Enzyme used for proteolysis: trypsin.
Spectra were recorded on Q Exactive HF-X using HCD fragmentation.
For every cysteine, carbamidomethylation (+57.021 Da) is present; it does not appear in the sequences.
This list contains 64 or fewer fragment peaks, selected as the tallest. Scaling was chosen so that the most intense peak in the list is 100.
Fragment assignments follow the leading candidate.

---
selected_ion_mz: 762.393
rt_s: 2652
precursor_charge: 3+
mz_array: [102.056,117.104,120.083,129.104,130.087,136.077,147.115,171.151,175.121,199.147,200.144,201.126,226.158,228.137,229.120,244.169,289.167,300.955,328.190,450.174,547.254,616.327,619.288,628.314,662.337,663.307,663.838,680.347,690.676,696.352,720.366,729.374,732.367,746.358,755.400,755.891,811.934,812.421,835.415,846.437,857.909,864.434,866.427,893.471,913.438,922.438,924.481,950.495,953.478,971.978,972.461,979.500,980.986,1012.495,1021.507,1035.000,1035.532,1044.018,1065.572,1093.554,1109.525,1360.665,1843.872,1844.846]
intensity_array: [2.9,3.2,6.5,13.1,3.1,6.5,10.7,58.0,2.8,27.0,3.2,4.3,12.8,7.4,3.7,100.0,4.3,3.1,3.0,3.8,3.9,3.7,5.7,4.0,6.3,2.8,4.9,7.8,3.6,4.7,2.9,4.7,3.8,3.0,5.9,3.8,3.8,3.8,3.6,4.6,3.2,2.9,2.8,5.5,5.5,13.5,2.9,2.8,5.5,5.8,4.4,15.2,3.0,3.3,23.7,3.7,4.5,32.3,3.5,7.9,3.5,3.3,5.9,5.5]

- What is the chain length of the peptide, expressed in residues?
  It has 21 residues.

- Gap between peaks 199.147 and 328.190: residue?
  The observed gap, 129.043, agrees with the residue mass of glutamate (E), 129.043.

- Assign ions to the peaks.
  147.115 y1 +K, 244.169 y2 +P, 846.437 y8, 755.400 y14^2+, 811.934 y15^2+ +I, 893.471 y16^2+ +Y, 979.500 y18^2+ +GD, 1044.018 y19^2+ +E, 696.352 y19^3+, 1093.554 y20^2+ +V, 729.374 y20^3+, 199.147 b2 +VV, 328.190 b3 +E, 663.307 b6 +GDY, 628.314 b11^2+, 663.838 b12^2+ +A, 835.415 b15^2+ +LTE, 1021.507 b19^2+, 129.104 y1-18, 130.087 y1-17, 226.158 y2-18, 1012.495 b19-18^2+, 171.151 a2, 201.126 internal-SI, 229.120 internal-VE, 102.056 E immonium, 136.077 Y immonium

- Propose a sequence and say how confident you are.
    VVEGDYIHRGEALTEGSIDPK: confident